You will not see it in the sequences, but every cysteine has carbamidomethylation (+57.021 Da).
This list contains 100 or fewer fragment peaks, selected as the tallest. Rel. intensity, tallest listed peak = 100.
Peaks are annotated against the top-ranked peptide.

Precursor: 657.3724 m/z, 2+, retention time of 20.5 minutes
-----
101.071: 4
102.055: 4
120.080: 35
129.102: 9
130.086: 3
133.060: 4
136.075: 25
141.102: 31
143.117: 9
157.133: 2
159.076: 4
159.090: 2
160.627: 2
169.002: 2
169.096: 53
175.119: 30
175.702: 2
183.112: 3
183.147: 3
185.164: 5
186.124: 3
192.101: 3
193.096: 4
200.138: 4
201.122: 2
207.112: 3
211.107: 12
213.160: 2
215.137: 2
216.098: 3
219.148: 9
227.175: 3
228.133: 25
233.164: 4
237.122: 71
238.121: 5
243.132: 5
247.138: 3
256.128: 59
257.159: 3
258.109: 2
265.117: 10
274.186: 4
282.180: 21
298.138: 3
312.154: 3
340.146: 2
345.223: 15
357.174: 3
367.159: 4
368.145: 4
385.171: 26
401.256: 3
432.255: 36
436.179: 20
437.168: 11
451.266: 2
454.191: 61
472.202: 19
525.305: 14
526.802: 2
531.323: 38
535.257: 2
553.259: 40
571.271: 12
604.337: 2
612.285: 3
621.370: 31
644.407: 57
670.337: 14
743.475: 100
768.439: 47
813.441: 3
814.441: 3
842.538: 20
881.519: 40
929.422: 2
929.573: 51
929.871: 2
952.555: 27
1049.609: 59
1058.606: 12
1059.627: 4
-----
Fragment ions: 175.119 = y1 +R, 274.186 = y2 +V, 345.223 = y3 +A, 432.255 = y4 +S, 531.323 = y5 +V, 644.407 = y6 +I, 743.475 = y7 +V, 842.538 = y8 +V, 929.573 = y9 +S, 1058.606 = y10 +E, 256.128 = b2 +[Formyl]-NL, 385.171 = b3 +E, 472.202 = b4 +S, 571.271 = b5 +V, 670.337 = b6 +V, 257.159 = y2-NH3, 238.121 = b2-H2O, 367.159 = b3-H2O, 368.145 = b3-NH3, 454.191 = b4-H2O, 553.259 = b5-H2O, 228.133 = a2, 357.174 = a3, 159.076 = int SA, 185.164 = int VI-CO, 213.160 = int VI, 215.137 = int LE-CO, 243.132 = int LE, 102.055 = imm(E)
Proposed peptide: [Formyl]-NLESVVIVSAVR
Match confidence: 85%
Alternative assignments: -
Formula: C57H100N16O19; Theoretical neutral mass: 1312.7351 Da; Cleavages seen: 10 of 11; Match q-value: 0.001; Measured neutral mass: 1312.730 Da; Order taken from the database: N1-L2

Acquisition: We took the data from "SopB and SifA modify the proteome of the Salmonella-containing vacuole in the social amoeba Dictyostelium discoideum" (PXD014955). The study covers Dictyostelium discoideum and Salmonella enterica subsp. enterica serovar Typhimurium str. 14028S. The sample: fraction: gel slice 6. Protease: trypsin. Run on Q Exactive, fragmented with HCD.